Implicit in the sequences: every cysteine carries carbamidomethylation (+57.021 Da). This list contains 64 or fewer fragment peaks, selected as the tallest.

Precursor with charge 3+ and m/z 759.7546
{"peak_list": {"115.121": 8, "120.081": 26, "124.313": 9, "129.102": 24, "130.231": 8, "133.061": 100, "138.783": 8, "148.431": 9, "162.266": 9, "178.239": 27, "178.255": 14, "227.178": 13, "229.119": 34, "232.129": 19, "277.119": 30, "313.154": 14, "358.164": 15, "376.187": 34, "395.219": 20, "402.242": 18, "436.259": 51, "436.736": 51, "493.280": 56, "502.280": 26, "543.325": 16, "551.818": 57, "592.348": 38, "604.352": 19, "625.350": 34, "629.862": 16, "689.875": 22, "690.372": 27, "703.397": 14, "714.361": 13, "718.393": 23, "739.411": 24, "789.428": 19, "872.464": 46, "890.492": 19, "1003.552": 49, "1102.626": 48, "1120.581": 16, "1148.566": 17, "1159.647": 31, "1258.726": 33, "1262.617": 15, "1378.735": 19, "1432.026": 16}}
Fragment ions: [(120.081, "imm(F)"), (129.102, "a2"), (133.061, "y1"), (232.129, "y2"), (358.164, "internal EVE"), (376.187, "internal VFE"), (402.242, "y4"), (436.259, "internal PPQI"), (592.348, "b6"), (872.464, "y8"), (1159.647, "b12"), (1258.726, "b13")]
Rank 1: GVPPQIPANATLVFEVELLGVN
Certainty: 90%
Other possibilities: none
Modified residues: none
Molecular formula: C105H169N25O31
Monoisotopic mass: 2276.2416 Da
Intensity explained: 35%
Source protein: peptidylprolyl isomerase (fkb-2, Q9U2Q8)
Residues: 87-108
Stretches of unproven order: G1-I6, P7-L12, E15-L18, L19-G20

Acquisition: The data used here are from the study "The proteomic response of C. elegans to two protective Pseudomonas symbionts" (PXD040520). Sample origin: Caenorhabditis elegans. The sample: material: whole body; genotype: wild type; treatment: Escherichia coli OP50 (control); time: 12 h post L4 (young adult); medium: peptone-free medium plates. The digesting enzyme was trypsin. Tandem mass spectra were obtained on Orbitrap Fusion Lumos by means of HCD fragmentation.